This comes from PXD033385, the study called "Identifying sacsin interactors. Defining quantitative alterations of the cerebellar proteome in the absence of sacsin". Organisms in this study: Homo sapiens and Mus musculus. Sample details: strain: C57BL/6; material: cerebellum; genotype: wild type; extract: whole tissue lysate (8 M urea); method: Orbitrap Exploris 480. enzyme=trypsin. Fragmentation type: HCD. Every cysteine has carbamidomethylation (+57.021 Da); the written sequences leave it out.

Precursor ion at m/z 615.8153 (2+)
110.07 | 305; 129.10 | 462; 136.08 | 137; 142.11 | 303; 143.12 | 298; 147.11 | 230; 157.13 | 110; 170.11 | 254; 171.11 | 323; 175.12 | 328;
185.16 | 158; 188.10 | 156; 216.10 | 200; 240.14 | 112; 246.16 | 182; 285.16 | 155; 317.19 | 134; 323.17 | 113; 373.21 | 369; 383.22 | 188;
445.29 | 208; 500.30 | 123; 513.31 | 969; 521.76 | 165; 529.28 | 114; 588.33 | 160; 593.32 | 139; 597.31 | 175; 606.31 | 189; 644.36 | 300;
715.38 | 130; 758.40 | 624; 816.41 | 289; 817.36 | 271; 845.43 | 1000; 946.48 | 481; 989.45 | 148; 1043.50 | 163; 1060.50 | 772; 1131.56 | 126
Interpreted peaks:
143.12  a2+
171.11  b2+
175.12  y1+
188.10  NT-CO internal
216.10  NT internal
246.16  y2+
285.16  b3+
317.19  y3+
513.31  y5+
521.76  y10-H2O++
644.36  y6+
758.40  y7+
845.43  y8+
946.48  y9+
1043.50  y10-NH3+
1131.56  y11+
Sequence: VANTSNMPVAAR, probability 99%
PTMs: none
Molecular formula: C50H87N17O17S
Share of listed intensity explained: 51%
Cleavages seen: 10 of 11
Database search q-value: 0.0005
Specificity: one end was not made by the enzyme